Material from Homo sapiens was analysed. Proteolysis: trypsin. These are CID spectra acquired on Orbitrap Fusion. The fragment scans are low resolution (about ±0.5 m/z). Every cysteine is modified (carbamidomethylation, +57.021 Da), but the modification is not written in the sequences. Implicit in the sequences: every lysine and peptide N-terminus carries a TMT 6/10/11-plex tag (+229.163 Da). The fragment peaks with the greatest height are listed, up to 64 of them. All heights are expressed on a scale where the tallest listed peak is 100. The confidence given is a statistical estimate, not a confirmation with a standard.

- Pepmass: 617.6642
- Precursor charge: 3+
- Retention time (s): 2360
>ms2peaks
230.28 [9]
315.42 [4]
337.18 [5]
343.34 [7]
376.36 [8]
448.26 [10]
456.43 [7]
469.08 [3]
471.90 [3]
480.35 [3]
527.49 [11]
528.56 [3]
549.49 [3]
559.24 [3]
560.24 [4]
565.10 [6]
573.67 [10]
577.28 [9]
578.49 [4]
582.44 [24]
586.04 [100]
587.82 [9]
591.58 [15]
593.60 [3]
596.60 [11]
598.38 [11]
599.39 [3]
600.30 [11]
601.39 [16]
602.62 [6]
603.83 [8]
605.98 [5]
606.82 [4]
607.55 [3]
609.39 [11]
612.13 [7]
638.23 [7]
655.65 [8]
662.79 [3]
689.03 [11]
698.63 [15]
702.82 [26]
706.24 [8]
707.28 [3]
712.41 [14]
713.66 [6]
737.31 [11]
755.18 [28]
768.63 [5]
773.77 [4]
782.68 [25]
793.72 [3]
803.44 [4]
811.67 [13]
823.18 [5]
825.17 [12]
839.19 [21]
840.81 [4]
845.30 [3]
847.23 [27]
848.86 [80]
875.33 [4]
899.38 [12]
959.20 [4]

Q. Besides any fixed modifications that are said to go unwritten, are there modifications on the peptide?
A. The answer is no.

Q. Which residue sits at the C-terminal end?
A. Residue: arginine (R).

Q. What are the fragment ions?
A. y3 +CLR = 448.26 | y4 +E = 577.28 | y5 +E = 706.24 | y11^2 = 662.79 | y12^2 +A = 698.63 | y13^2 +I = 755.18 | b1 +L = 343.34 | b2 +I = 456.43 | b3 +A = 527.49 | b4 +A = 598.38 | b6 +GG = 712.41 | b9^2 +YNR = 573.67 | b11^2 +EE = 702.82 | b12^2 +C = 782.68 | b13^2 +L = 839.19 | y4-18 = 559.24 | y4-17 = 560.24 | b3+i = 528.56 | b4+i = 599.39 | y5+i = 707.28

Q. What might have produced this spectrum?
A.
#1 LIAAGGYNREECLR | 99%

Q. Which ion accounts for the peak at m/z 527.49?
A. At m/z 527.49: b3, corresponding to the first 3 residues (LIA), charge 1+.